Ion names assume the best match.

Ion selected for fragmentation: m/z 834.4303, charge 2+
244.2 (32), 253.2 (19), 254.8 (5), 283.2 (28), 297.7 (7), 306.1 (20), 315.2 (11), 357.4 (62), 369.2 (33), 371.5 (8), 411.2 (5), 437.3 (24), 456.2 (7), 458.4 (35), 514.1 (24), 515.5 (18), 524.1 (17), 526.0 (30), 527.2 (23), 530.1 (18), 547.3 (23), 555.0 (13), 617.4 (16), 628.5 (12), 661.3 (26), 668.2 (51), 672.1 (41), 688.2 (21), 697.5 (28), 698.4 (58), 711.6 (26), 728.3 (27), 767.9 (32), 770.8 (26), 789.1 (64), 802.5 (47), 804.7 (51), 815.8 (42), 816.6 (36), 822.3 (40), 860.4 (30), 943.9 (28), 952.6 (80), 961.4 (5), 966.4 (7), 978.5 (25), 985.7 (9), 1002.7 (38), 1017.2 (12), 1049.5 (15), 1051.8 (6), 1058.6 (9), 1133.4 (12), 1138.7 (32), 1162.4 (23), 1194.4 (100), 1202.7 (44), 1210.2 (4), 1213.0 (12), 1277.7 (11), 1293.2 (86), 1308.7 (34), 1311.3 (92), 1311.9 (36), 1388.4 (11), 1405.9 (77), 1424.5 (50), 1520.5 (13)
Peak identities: no assignments
Shortlist: no peptide assigned
Observed mass: 1666.846 Da

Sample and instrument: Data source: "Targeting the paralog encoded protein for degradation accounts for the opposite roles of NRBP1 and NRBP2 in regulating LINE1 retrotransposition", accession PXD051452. Organism(s): Homo sapiens. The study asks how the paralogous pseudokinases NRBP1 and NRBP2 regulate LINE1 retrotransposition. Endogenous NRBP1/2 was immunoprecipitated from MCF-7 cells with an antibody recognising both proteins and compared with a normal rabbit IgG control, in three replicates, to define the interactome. The sample: strain: MCF-7; material: cells; extract: immunoprecipitate, in-gel trypsin digest. Digestion: trypsin. The fragment scans are low resolution (about ±0.5 m/z).